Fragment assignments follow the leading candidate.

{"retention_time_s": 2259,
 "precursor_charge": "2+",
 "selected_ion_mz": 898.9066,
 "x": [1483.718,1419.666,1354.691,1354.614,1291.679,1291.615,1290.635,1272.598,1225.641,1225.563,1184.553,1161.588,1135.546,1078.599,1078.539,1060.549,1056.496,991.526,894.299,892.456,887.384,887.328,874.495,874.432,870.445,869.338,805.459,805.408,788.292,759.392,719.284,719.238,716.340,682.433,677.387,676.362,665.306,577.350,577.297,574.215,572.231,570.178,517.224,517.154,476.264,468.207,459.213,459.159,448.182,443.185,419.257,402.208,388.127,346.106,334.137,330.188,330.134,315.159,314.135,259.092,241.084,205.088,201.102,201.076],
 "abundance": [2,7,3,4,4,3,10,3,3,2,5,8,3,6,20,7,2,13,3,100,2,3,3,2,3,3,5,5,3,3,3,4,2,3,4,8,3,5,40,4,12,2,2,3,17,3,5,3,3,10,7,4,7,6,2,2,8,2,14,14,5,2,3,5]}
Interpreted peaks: 419.257: y3 +PFR, 476.264: y4 +G, 577.297: y5 +T, 676.362: y6 +V, 805.408: y7 +E, 892.456: y8 +S, 991.526: y9 +V, 1078.539: y10 +S, 1225.563: y11 +M[Oxidation], 1354.614: y12 +E, 1483.718: y13 +E, 314.135: b3 +[Acetyl]-AAE, 443.185: b4 +E, 572.231: b5 +E, 719.238: b6 +M[Oxidation], 402.208: y3-NH3, 874.432: y8-H2O, 1060.549: y10-H2O, 1161.588: y11-CH4SO, 1290.635: y12-CH4SO, 1419.666: y13-CH4SO, 788.292: b7-H2O, 887.328: b8-H2O, 241.084: internal EE-H2O, 259.092: internal EE, 330.134: internal AEE, 334.137: internal M[Oxidation]SV
Best hit: [Acetyl]-AAEEEM[Oxidation]SVSEVTGPFR [near certain]
Calculated mass: 1795.7934 Da
Matched intensity: 73%
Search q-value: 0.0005
Taxon: Corchorus olitorius
Residues the ladder does not order: A1-E3, P14-R16

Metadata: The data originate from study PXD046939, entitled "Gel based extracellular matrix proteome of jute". The sample was prepared from Corchorus olitorius. The sample: strain: O-4; material: seedling. The sample was digested using trypsin. Note that the instrument was TripleTOF 6600.